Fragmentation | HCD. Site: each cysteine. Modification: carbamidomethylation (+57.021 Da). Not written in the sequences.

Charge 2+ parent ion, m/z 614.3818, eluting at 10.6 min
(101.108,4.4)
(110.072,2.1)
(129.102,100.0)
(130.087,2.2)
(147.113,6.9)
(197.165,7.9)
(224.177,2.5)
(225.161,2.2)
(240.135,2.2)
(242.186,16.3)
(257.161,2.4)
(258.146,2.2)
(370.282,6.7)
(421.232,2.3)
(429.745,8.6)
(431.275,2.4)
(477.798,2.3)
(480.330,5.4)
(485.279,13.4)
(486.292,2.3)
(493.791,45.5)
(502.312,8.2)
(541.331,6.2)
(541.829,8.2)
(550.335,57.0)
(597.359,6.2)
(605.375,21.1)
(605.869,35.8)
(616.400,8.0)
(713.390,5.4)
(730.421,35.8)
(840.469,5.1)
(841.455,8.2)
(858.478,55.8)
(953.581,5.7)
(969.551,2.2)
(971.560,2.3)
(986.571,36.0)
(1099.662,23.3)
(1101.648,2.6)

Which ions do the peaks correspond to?
y1-H2O at 129.102; y9 2+ at 550.335; y7 at 858.478; y8 2+ at 493.791; y8 at 986.571; p-NH3 2+ at 605.869; y6 at 730.421; y9 at 1099.662; p-H2O 2+ at 605.375; b2 at 242.186; y4-NH3 at 485.279; y7 2+ at 429.745; y7-NH3 at 841.455; y4 at 502.312; b9 2+ 13C at 541.829; y1 at 147.113; b3 at 370.282; b9 2+ at 541.331; b8 at 953.581; y6-NH3 at 713.390; b4-H2O at 480.330; y7-H2O at 840.469; a1 at 101.108; b2-H2O at 224.177; y3 at 431.275; y2-H2O at 257.161; y7-NH3 2+ at 421.232; y1-NH3 at 130.087; b2-NH3 at 225.161; y8-NH3 at 969.551; y2-NH3 at 258.146

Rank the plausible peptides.
KLKQDIARQK
Confidence: confident
Lower-ranked matches: none found

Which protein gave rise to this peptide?
Microtubule-actin cross-linking factor 1, isoforms 1/2/3/4/5 (MACF1, Q9UPN3), residues 4157 to 4166.

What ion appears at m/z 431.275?
For m/z 431.275, the assignment is y3: the last 3 residues (RQK), charge 1+.

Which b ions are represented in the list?
b2, b3, b8 and b9.

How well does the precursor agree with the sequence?
The error is +2.6 ppm, given a calculated m/z of 614.3802.